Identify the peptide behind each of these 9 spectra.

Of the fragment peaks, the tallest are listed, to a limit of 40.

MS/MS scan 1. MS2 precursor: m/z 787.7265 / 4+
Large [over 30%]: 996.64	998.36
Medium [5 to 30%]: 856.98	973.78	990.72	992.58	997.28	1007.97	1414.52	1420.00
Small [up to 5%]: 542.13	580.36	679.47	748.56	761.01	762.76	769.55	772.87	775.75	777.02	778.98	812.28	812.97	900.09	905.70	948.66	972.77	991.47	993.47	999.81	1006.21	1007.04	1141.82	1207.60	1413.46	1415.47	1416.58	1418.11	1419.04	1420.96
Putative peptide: (+304.21)-EK(+304.21)PK(+304.21)EERPNK(+304.21)DEK(+304.21) 90%
Modified residues: a TMTpro tag on the N-terminus, a TMTpro tag on K2, a TMTpro tag on K4, a TMTpro tag on K10 and a TMTpro tag on K13
Error: +1.2 ppm
Bonds covered: 2 of 12
Fragment matches:
y2	580.36
b11^3	856.98
y11^2	1141.82

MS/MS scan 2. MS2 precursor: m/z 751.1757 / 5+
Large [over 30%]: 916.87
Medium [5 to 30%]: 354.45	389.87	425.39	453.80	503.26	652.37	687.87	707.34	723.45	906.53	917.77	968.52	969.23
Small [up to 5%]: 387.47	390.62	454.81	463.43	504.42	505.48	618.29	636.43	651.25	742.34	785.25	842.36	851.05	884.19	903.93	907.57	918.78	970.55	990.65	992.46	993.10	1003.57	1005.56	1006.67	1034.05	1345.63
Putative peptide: (+304.21)-SIMAAAGVPVVEGYHGEDQSDQC(+45.99)LK(+304.21)EHAR 90%
Modified residues: a TMTpro tag on the N-terminus, methylthio (MMTS) blocking on C23 and a TMTpro tag on K25
Error: +0.2 ppm
Bonds covered: 8 of 28
Fragment matches:
b5^2	389.87
b6^2	425.39
b7^2	453.80
b8^2	503.26
b2	505.48
b3	636.43
b4	707.34
y20^3	884.19
b7	906.53
b7 isotope	907.57
y21^3	916.87
y23^3	968.52
y24^3	992.46
b8	1005.56

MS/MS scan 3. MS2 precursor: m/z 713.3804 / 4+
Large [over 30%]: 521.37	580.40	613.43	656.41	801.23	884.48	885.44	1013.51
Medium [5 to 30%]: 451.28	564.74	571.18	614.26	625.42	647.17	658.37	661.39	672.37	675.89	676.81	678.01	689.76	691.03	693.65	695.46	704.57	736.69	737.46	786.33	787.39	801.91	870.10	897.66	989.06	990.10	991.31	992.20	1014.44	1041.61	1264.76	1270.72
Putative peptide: (+304.21)-K(+304.21)GVSTLC(+45.99)EEHVEPETTLPAR 99%
Modified residues: a TMTpro tag on the N-terminus, a TMTpro tag on K1 and methylthio (MMTS) blocking on C7
Error: +0.4 ppm
Bonds covered: 8 of 19
Fragment matches:
b10^3	580.40
b11^3	613.43
y11^2	625.42
b12^3	656.41
y6	658.37
b7^2	672.37
y12^2	689.76
y7	787.39
b9^2	801.23
b10^2	870.10
y8	884.48
y9	1013.51
y9 isotope	1014.44

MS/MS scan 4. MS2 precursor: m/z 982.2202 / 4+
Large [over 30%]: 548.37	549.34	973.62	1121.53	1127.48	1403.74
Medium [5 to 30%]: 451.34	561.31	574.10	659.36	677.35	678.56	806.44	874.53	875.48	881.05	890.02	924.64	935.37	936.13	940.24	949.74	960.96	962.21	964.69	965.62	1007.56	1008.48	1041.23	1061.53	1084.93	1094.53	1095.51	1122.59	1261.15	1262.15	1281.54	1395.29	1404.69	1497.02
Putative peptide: (+304.21)-LADDADDTPMEESALQNTNNANGIWEEEPK(+304.21) 90%
Modified residues: a TMTpro tag on the N-terminus and a TMTpro tag on K30
Error: +1.5 ppm
Bonds covered: 7 of 29
Fragment matches:
y1	451.34
y2	548.37
y2 isotope	549.34
y6^2 or b8^2	561.31
y3-18	659.36
y3	677.35
y4	806.44
y5	935.37
b15^2	940.24
y6 or b8	1121.53
b21^2	1261.15

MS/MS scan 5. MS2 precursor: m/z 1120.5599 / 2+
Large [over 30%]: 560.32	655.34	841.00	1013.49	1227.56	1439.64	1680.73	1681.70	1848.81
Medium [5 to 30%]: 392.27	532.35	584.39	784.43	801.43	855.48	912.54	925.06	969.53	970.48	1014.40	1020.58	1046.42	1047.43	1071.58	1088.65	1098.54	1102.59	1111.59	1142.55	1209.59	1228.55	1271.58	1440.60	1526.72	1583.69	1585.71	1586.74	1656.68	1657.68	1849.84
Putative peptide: (+304.21)-SPAPGSPDEEGGAEAPAAGIR 99%
Modified residues: a TMTpro tag on the N-terminus
Error: +0.5 ppm
Bonds covered: 13 of 20
Fragment matches:
b1	392.27
a3	532.35
b3	560.32
y6	584.39
y7	655.34
y8	784.43
b6	801.43
y18^2	841.00
y9	855.48
y10	912.54
y20^2	925.06
y11	969.53
y11 isotope	970.48
b8	1013.49
b8 isotope	1014.40
y12	1098.54
precursor-18^2	1111.59
b9	1142.55
y13-18	1209.59
y13	1227.56
y13 isotope	1228.55
b10	1271.58
y15	1439.64
y15 isotope	1440.60
y16	1526.72
y17	1583.69
b14	1585.71
b14 isotope	1586.74
b15	1656.68
b15 isotope	1657.68
y18	1680.73
y18 isotope	1681.70
y20	1848.81
y20 isotope	1849.84

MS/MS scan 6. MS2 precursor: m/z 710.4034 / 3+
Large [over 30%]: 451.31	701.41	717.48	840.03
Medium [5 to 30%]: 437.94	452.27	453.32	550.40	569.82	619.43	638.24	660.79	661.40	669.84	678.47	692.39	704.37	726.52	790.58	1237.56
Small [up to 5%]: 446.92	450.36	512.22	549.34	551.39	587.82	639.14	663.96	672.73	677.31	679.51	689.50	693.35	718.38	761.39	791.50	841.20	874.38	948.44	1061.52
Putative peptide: (+304.21)-LSQQLC(+45.99)DVTLQVK(+304.21) 99%
Modified residues: a TMTpro tag on the N-terminus, methylthio (MMTS) blocking on C6 and a TMTpro tag on K13
Error: +0.1 ppm
Bonds covered: 8 of 12
Fragment matches:
y5^2	446.92
y1	451.31
y1 isotope	452.27
b6^2	512.22
y2	550.40
y2 isotope	551.39
b7^2	569.82
b8^2 or y8-18^2	619.43
b9-18^2	660.79
b9^2	669.84
y3	678.47
y3 isotope	679.51
b10-18^2	717.48
b10^2	726.52
b4	761.39
b11^2	790.58
b12^2	840.03
b8	1237.56

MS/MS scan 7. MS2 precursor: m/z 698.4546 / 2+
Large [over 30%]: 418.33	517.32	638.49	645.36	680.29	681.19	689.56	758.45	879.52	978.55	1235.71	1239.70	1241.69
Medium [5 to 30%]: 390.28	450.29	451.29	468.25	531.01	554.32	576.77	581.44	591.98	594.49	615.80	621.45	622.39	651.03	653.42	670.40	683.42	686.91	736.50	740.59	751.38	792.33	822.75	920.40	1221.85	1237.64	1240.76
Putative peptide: (+304.21)-LVQLPPVAVR 99%
Modified residues: a TMTpro tag on the N-terminus
Error: +0.9 ppm
Bonds covered: 5 of 9
Fragment matches:
a1	390.28
b1	418.33
b2	517.32
y6	638.49
b3	645.36
precursor-18^2	689.56
b4-18	740.59
y7	751.38
b4	758.45
y8	879.52
y9	978.55
b9	1221.85

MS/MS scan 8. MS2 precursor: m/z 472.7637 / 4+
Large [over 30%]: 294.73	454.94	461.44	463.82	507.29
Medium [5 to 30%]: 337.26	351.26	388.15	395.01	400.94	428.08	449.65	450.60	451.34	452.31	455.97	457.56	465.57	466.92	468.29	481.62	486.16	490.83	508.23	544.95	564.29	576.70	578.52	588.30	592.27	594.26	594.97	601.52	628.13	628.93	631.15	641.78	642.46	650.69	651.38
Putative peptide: (+304.21)-SDGHVYHTVHK(+304.21) 99%
Modified residues: a TMTpro tag on the N-terminus and a TMTpro tag on K11
Error: +0.5 ppm
Bonds covered: 7 of 10
Fragment matches:
y2^2	294.73
b4^2	351.26
b5^2	400.94
y1	451.34
y1 isotope	452.31
y9^3	461.44
precursor-18^4	468.29
b2	507.29
b2 isotope	508.23
y6^2	544.95
b3	564.29
y2	588.30
y7^2	594.26
b8^2	601.52

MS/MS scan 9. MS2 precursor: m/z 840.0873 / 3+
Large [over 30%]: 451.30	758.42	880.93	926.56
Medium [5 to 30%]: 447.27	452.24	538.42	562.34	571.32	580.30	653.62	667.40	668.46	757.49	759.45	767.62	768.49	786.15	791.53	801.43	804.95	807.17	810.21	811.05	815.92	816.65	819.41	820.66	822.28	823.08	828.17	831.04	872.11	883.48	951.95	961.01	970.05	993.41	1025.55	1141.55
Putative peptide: (+304.21)-AADPVPSFDESSQDTSEK(+304.21) 90%
Modified residues: a TMTpro tag on the N-terminus and a TMTpro tag on K18
Error: +1.3 ppm
Bonds covered: 8 of 17
Fragment matches:
b2	447.27
y1	451.30
y1 isotope	452.24
b3	562.34
y2	580.30
y3	667.40
y3 isotope	668.46
b5	758.42
b5 isotope	759.45
y4	768.49
y13-18^2	872.11
y13^2	880.93
y5	883.48
b15^2	926.56
b16-18^2	961.01
b16^2 or y15-18^2	970.05
b17-18^2	1025.55

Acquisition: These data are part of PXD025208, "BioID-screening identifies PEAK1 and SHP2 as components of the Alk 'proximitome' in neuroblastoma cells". Species of origin: Homo sapiens. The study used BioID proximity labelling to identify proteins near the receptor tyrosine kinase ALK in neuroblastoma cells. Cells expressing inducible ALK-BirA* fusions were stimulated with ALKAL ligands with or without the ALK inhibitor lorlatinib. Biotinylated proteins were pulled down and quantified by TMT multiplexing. Conditions of this sample: strain: neuroblastoma cell line expressing inducible ALK-BirA*; material: cells; extract: streptavidin pull-down of biotinylated proteins. Digestion enzyme: trypsin. The instrument in this experiment was Orbitrap Fusion Lumos; ions were fragmented by CID. Fragment m/z values are accurate only to about 0.5.